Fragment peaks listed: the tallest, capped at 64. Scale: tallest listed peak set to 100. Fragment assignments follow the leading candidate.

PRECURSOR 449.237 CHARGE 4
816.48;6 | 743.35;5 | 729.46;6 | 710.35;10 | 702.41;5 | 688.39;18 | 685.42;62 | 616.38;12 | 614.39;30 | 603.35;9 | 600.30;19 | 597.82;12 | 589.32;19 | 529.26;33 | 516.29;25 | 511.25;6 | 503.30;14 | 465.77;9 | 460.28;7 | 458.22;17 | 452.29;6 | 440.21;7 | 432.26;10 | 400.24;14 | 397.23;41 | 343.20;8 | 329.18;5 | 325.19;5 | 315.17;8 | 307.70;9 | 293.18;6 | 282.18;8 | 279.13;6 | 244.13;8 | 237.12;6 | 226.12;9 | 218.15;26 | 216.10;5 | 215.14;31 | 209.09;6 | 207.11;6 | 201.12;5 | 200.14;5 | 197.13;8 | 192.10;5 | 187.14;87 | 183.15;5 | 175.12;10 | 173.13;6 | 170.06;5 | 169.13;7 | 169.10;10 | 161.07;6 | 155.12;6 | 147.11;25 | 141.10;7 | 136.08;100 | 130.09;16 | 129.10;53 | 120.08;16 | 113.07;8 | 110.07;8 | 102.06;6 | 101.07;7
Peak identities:
y1	147.11
y2	218.15
y4	460.28
y5	589.32
y6	688.39
y7	816.48
y8(2+)	465.77
y9(2+)	516.29
y10(2+)	597.82
b2	244.13
b3	343.20
b4	458.22
b5	529.26
b6	600.30
y1-H2O	129.10
y1-NH3	130.09
y2-H2O	200.14
y2-NH3	201.12
y3-H2O	329.18
b2-H2O	226.12
b3-H2O	325.19
b4-H2O	440.21
b5-H2O	511.25
TN internal	216.10
Imm-E	102.06
Imm-Y	136.08
Proposed sequence: KDVDAAYTNKVELEAK - 0.99
Modifications: none
Elemental formula: C78H128N20O28
Explained intensity: 47%
Cleavages seen: 13 of 15
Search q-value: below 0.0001
From protein: Keratin, type II cytoskeletal 7 (Krt7, Q9DCV7)
Location: 193-208
Observed mass: 1792.919 Da
Order taken from the database: K1-D2, L13-E14

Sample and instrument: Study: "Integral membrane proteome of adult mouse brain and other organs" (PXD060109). The sample analysed here came from Mus musculus. The sample: genotype: wild type; material: bladder; extract: integral membrane fraction (carbonate-extracted); time: adult. Proteins were proteolysed with trypsin.